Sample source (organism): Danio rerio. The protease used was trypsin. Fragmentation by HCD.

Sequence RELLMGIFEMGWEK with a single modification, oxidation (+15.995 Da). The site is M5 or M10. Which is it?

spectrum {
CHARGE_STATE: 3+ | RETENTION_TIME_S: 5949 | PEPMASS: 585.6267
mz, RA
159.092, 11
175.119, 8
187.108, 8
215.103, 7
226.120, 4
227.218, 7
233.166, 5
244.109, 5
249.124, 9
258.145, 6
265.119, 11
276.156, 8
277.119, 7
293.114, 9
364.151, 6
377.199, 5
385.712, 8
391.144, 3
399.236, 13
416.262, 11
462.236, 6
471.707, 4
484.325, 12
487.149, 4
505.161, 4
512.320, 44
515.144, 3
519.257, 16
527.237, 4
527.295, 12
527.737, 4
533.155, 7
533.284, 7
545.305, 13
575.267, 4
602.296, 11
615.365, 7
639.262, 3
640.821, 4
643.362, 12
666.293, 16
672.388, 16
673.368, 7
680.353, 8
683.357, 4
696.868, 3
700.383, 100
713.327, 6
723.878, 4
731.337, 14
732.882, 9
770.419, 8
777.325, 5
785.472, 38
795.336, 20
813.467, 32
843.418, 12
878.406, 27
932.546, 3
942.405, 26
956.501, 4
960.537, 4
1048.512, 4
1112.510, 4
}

M10, not M5, is consistent with b6 at 700.383, b7 at 813.467 and y7 at 942.405. Modification site M10, peptide RELLMGIFEM(+15.99)GWEK.

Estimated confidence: very high
Labelled peaks: imm. W (159.092), GW internal (244.109), FE-CO internal (249.124), y2-H2O (258.145), y2 (276.156), FE internal (277.119), M(+15.99)GW internal (391.144), b3 (399.236), y3 (462.236), y7^2 (471.707), a4 (484.325), b4 (512.320), y4 (519.257), y5-CH4SO (602.296), a5 (615.365), b5 (643.362), y5 (666.293), a6 (672.388), b6-NH3 (683.357), b6 (700.383), y6-CH4SO (731.337), y6-H2O (777.325), a7 (785.472), y6 (795.336), b7 (813.467), y7-CH4SO (878.406), a8 (932.546), y7 (942.405), b8 (960.537), y9-CH4SO (1048.512), y9 (1112.510)